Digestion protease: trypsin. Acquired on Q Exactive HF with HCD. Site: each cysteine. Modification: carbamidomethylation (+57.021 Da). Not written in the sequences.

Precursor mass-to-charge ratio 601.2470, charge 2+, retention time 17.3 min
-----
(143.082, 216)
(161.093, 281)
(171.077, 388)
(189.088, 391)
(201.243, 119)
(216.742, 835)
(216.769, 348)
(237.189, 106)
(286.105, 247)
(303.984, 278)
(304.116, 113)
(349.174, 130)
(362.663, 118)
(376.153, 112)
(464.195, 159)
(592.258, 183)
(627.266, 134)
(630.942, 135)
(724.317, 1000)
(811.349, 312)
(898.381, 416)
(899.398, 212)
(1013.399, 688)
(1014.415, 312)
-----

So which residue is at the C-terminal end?
Lysine (K).

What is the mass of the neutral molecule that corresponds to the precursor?
1200.479 Da, which is the difference m/z − 1.00728 multiplied by 2.

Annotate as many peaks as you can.
y3 = 349.174, y4 = 464.195, y5 = 627.266, y6 = 724.317, y6++ = 362.663, y7 = 811.349, y8 = 898.381, y9 = 1013.399, b2 = 189.088, b3 = 304.116, b2-H2O = 171.077, b3-H2O = 286.105, a2 = 161.093, PYD internal = 376.153

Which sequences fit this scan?
STDSSPYDSDK
How sure: confident
Alternative assignments: none

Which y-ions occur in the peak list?
y3, y4, y5, y6, y7, y8 and y9.

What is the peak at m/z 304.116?
The annotation at m/z 304.116 is b3, which stands for the first 3 residues (STD), charge 1+.

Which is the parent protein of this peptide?
Vesicle-fusing ATPase (nsfa, A0A8M9PEX3), residues 106 to 116.

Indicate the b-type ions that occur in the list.
b2 and b3.